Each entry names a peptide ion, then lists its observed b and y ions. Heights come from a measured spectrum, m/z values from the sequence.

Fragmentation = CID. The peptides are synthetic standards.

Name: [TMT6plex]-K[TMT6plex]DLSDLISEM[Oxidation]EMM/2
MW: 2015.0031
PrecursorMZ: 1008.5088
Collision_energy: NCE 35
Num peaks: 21
557.177 7 y(4)
565.845 30 b(6) 2+
587.428 15 b(1)
622.387 48 b(7) 2+
665.903 19 b(8) 2+
702.455 56 b(2)
730.424 67 b(9) 2+
773.251 11 y(6)
803.942 33 b(10) 2+
815.539 22 b(3)
868.463 100 b(11) 2+
886.336 7 y(7)
902.571 48 b(4)
933.983 85 b(12) 2+
999.420 7 y(8)
1017.598 59 b(5)
1130.682 33 b(6)
1243.766 89 b(7)
1314.563 7 y(11)
1330.798 11 b(8)
1459.841 19 b(9)

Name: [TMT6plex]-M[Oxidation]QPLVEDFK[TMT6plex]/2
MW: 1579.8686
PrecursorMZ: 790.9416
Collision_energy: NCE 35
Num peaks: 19
376.276 100 y(1)
377.206 29 b(1)
433.745 5 y(5) 2+
490.287 8 y(6) 2+
505.264 4 b(2)
523.344 55 y(2)
538.813 2 y(7) 2+
602.317 8 b(3)
638.371 5 y(3)
715.401 17 b(4)
767.414 10 y(4)
814.469 5 b(5)
866.482 14 y(5)
943.512 3 b(6)
979.566 9 y(6)
1058.539 22 b(7)
1076.619 59 y(7)
1204.677 5 y(8)
1205.607 43 b(8)

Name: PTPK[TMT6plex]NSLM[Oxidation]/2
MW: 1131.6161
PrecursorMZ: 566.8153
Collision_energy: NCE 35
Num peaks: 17
166.053 4 y(1)
199.108 3 b(2)
279.137 4 y(2)
366.169 1 y(3)
384.234 3 b(5) 2+
419.239 3 y(5) 2+
427.750 2 b(6) 2+
467.765 100 y(6) 2+
480.212 3 y(4)
484.292 23 b(7) 2+
518.289 7 y(7) 2+
653.418 5 b(4)
767.461 4 b(5)
837.470 2 y(5)
854.493 3 b(6)
934.523 16 y(6)
967.577 9 b(7)

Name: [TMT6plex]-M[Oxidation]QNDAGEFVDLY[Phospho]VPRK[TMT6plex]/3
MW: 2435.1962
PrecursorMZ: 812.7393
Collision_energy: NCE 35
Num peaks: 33
315.218 10 y(3) 2+
364.753 8 y(4) 2+
376.276 10 y(1)
377.206 3 b(1)
486.267 3 y(5) 2+
505.264 1 b(2)
542.810 100 y(6) 2+
600.323 13 y(7) 2+
619.307 3 b(3)
629.430 9 y(3)
649.857 5 y(8) 2+
723.391 12 y(9) 2+
728.498 5 y(4)
734.334 19 b(4)
787.913 2 y(10) 2+
805.371 1 b(5)
816.423 3 y(11) 2+
851.942 47 y(12) 2+
862.393 2 b(6)
909.455 5 y(13) 2+
966.477 4 y(14) 2+
971.528 8 y(5)
991.435 12 b(7)
1030.506 1 y(15) 2+
1030.971 5 b(15) 2+
1084.612 5 y(6)
1138.504 4 b(8)
1199.639 6 y(7)
1237.572 4 b(9)
1298.707 1 y(8)
1352.599 14 b(10)
1465.683 1 b(11)
1807.781 1 b(13)

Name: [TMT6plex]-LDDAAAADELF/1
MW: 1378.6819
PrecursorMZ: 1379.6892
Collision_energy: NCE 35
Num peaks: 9
458.281 15 b(2)
573.308 54 b(3)
644.345 20 b(4)
715.382 35 b(5)
786.419 37 b(6)
857.457 27 b(7)
972.484 100 b(8)
1101.526 79 b(9)
1214.610 69 b(10)